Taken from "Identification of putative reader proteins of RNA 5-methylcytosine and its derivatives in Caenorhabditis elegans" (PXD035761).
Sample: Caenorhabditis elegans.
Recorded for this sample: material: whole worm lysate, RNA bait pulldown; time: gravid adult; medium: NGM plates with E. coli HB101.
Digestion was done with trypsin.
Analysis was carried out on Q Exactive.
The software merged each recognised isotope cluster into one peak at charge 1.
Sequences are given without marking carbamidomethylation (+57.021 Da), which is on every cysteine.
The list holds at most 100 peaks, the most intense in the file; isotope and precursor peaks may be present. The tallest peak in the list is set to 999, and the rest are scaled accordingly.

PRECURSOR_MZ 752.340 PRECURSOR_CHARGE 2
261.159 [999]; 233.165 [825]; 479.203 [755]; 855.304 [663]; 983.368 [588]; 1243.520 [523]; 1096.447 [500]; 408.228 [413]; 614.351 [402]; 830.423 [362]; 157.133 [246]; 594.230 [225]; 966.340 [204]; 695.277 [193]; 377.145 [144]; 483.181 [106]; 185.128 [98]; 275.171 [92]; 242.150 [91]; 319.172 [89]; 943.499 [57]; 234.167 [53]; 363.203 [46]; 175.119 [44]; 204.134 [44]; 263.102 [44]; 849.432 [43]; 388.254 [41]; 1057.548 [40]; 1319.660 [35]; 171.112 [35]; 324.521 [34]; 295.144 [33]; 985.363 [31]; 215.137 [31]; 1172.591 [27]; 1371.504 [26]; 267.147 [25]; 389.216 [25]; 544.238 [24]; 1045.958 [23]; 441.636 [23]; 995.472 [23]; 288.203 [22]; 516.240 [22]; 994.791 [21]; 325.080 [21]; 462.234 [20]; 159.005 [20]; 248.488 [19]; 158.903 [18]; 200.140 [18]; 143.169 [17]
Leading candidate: LFFLQCTN(+0.98)CGSR [high]
Modifications: deamidation on N8
Intensity explained: 75%
Stretches of unproven order: L1-F2, G10-S11
Peak identities:
* 261.159 = b2
* 233.165 = a2
* 479.203 = y4
* 855.304 = y7
* 983.368 = y8
* 1243.520 = y10
* 1096.447 = y9
* 408.228 = b3
* 594.230 = y5
* 966.340 = y8-17
* 695.277 = y6
* 483.181 = y8-18(2+)
* 242.150 = internal LQ
* 319.172 = y3
* 234.167 = a2 iso1
* 175.119 = y1
* 295.144 = internal FF
* 267.147 = internal FF-28
* 389.216 = internal FLQ